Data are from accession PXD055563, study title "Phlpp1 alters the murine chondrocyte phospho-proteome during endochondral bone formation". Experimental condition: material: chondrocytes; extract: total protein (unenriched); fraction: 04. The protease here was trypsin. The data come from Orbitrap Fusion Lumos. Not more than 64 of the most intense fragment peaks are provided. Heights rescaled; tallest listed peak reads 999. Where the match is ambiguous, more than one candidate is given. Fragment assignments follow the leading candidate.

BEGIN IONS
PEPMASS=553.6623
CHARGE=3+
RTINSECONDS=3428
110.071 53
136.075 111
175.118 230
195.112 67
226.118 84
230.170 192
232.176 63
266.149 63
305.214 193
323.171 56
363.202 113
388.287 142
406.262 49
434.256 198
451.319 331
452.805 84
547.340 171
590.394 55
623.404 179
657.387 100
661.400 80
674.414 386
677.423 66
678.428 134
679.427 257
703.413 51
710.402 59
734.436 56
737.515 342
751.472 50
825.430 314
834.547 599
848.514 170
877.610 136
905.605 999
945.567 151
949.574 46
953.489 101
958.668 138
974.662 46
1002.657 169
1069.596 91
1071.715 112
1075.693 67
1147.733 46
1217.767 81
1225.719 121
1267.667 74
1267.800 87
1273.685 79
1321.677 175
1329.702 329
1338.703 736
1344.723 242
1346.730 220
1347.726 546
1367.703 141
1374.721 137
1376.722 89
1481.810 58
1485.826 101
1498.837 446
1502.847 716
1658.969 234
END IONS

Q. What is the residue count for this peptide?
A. Length: 9 residues.

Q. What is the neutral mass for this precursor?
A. It is 1657.965 Da, since (m/z − 1.00728) × 3 gives that value.

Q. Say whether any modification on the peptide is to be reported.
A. Yes - a TMTpro tag on the N-terminus and a TMTpro tag on K8.

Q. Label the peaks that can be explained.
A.
| m/z | ion |
|---|---|
| 136.08 | Imm-Y |
| 175.12 | y1 |
| 305.21 | whole tag |
| 406.26 | a1 |
| 434.26 | b1 |
| 547.34 | b2 |
| 590.39 | y2-NH3 |
| 710.40 | b3 |
| 825.43 | b4 |
| 834.55 | y5 |
| 949.57 | y6 |
| 953.49 | b6 |
| 1225.72 | y8 |
| 1658.97 | precursor |

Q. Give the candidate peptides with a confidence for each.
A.
* [TMTpro]-ELYDAGVK[TMTpro]R (prob. 99%)

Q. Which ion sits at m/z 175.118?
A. m/z 175.118 is y1: the last residue (R), charge 1+.

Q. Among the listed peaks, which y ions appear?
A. y1, y5, y6 and y8.

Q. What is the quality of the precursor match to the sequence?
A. Calculated m/z 553.6622 implies an error of +0.1 ppm.